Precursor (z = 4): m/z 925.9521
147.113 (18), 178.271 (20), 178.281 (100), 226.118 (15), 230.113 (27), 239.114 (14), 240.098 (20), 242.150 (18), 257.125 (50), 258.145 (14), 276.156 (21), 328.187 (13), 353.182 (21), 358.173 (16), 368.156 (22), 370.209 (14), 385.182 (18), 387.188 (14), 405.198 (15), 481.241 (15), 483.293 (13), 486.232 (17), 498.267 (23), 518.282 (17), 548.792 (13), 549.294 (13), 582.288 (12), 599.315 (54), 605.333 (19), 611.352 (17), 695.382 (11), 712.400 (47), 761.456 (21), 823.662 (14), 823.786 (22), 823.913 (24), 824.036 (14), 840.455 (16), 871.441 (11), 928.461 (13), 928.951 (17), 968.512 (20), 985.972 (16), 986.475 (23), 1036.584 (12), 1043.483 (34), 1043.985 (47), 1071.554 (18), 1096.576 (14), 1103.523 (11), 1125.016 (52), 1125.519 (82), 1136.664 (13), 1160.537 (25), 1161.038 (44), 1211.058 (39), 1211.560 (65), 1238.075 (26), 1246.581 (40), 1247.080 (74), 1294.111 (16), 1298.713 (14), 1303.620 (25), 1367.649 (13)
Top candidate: TQQQLLQQQLATAYDDDTTSLLRDC(+57.02)YLLEEK 99%
Explained intensity: 62%; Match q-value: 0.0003; Protein match: Afadin- and alpha-actinin-binding protein (SSX2IP, Q9Y2D8); Location: 399-429; Organism: Homo sapiens; Neutral mass: 3699.779 Da
Ions assigned: y1 at 147.113 | y2 at 276.156 | y3 at 405.198 | y4 at 518.282 | y15 2+ at 928.461 | y16 2+ at 985.972 | y17 2+ at 1043.483 | y18 2+ at 1125.016 | y19 2+ at 1160.537 | y20 2+ at 1211.058 | y21 2+ at 1246.581 | b2 at 230.113 | b3 at 358.173 | b4 at 486.232 | b5 at 599.315 | b6 at 712.400 | b7 at 840.455 | b8 at 968.512 | b9 at 1096.576 | y2-H2O at 258.145 | y3-H2O at 387.188 | y21-NH3 2+ at 1238.075 | y22-H2O 2+ at 1294.111 | b5-NH3 at 582.288 | int(QQL) at 370.209 | int(QQQ) at 385.182 | int(QQLL) at 483.293 | int(QQQL) at 498.267 | y16 2+ M+1 at 986.475 | y17 2+ M+1 at 1043.985 | y18 2+ M+1 at 1125.519 | y19 2+ M+1 at 1161.038 | y20 2+ M+1 at 1211.560 | y21 2+ M+1 at 1247.080

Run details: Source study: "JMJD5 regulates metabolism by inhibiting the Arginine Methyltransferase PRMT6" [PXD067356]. The study covers Homo sapiens and Mus musculus. Sample details: genotype: JMJD5 wild type. Proteolytic enzyme: trypsin. Run on Orbitrap Fusion Lumos, fragmented with HCD.